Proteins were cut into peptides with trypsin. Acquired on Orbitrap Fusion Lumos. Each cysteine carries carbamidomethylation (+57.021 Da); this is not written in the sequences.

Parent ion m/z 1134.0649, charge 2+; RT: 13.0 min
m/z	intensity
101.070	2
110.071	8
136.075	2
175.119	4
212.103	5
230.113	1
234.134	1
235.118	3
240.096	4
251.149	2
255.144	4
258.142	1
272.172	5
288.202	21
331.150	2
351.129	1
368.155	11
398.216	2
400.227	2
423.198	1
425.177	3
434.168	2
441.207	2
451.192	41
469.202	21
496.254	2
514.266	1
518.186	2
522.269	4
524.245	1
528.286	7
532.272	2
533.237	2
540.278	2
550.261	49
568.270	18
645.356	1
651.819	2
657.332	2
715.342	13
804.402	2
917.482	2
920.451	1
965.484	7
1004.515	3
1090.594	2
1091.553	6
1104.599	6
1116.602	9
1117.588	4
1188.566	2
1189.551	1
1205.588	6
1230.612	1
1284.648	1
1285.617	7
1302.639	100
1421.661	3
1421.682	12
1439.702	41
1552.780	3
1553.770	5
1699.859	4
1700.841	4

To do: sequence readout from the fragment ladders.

Since the precursor at m/z 1134.0649 has charge 2+, its neutral mass is 2266.115 Da.

The y ions, taken from the C-terminus, build up from water plus a proton (19.018):
y1 175.119: +156.101 = R
y2 272.172: +97.053 = P
y3 400.227: +128.055 = Q
y4 528.286: +128.059 = Q
y5 657.332: +129.046 = E
y6 804.402: +147.070 = F
y7 917.482: +113.080 = L/I
y8 1004.515: +87.033 = S
y9 1091.553: +87.038 = S
y10 1205.588: +114.035 = N
y11 1302.639: +97.051 = P
y12 1439.702: +137.063 = H
y13 1552.780: +113.078 = L/I
y14 1699.859: +147.079 = F
Delta mass, final y ion to intact peptide (MH+): 567.26 = unidentified residues

From the N-terminus, the b series, with one proton (1.007) as its origin:
b(n) 240.096: +239.089 = unidentified residues
b(n) 368.155: +128.059 = Q
b(n) 469.202: +101.047 = T
b(n) 568.270: +99.068 = V
b(n) 715.342: +147.072 = F
b(n) 965.484: +250.142 = tentatively H + L/I, order unknown

Sequence with mass gaps: [239.089]QTVFLHPNSSLFEQQPR. Any L could be I.

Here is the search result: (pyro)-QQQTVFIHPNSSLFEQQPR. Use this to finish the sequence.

239.089 Da is (pyro)-QQ, whose residues add up to 239.091.
The whole peptide comes to 2266.113 Da, against 2266.115 measured.

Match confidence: almost certain, 99%
Ions assigned: 175.119 [y_1], 272.172 [y_2], 400.227 [y_3], 528.286 [y_4], 657.332 [y_5], 804.402 [y_6], 917.482 [y_7], 1004.515 [y_8], 1091.553 [y_9], 1205.588 [y_10], 1302.639 [y_11], 651.819 [y_11 2+], 1439.702 [y_12], 1552.780 [y_13], 1699.859 [y_14], 240.096 [b_2], 368.155 [b_3], 469.202 [b_4], 568.270 [b_5], 715.342 [b_6], 965.484 [b_8], 255.144 [y_2-NH3], 1188.566 [y_10-NH3], 1284.648 [y_11-H2O], 1285.617 [y_11-NH3], 1421.682 [y_12-H2O], 351.129 [b_3-NH3], 451.192 [b_4-H2O], 550.261 [b_5-H2O], 212.103 [a_2], 441.207 [a_4], 540.278 [a_5], 230.113 [internal QT], 235.118 [internal HP], 251.149 [internal IH], 398.216 [internal FIH], 533.237 [internal FEQQ], 101.070 [imm. Q], 110.071 [imm. H]